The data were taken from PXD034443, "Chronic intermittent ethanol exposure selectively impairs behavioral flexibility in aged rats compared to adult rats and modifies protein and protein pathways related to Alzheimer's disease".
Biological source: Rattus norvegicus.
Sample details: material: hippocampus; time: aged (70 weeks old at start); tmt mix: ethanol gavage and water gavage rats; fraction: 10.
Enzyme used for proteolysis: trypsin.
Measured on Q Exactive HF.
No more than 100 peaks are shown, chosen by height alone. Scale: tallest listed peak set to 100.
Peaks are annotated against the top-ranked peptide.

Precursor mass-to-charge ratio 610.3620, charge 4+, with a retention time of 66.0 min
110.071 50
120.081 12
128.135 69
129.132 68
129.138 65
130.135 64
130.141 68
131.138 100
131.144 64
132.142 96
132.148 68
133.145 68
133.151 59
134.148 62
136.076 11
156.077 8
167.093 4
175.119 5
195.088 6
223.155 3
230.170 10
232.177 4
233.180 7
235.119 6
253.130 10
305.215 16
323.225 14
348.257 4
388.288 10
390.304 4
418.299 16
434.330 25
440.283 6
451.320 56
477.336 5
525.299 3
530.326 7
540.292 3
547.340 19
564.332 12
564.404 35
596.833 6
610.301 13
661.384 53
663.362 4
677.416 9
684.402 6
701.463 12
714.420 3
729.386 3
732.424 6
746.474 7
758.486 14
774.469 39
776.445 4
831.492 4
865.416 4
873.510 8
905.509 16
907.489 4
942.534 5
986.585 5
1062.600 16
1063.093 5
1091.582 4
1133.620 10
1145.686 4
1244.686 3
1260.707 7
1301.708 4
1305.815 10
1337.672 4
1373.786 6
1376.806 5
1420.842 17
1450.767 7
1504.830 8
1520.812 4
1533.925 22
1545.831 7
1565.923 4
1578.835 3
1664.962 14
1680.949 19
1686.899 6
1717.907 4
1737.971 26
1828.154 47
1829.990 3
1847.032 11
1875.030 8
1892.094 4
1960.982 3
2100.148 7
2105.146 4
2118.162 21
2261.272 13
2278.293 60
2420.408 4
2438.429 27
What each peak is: y1 451.320, y2 564.404, y3 701.463, y4 758.486, y5 873.510, y6 1305.815, y7 1420.842, y8 1533.925, y9 1664.962, y11 1892.094, b1 418.299, b2 547.340, b3 661.384, b4 774.469, b5 905.509, b7 1133.620, b8 1565.923, b9 1680.949, b10 1737.971, b11 1875.030, a1 390.304, a4 746.474, a11 1847.032, precursor 2438.429, internal GH-CO 167.093, internal GH 195.088, internal DK[+304.2071]D 663.362, internal LDK[+304.2071]D 776.445, imm H 110.071, cleaved tag 305.215, tag reporter 128.135, tag reporter 129.132, tag reporter 129.138, tag reporter 130.135, tag reporter 130.141, tag reporter 131.138, tag reporter 131.144, tag reporter 132.142, tag reporter 132.148, tag reporter 133.145, tag reporter 133.151, tag reporter 134.148
Candidate sequences:
1) [+304.2071]-LENLMLDK[+304.2071]DGHIK[+304.2071] (confidence 99%)
Mass error: +0.2 ppm
Intensity explained: 74%
Cleavages seen: 12 of 12
Residues whose order the peaks leave open: none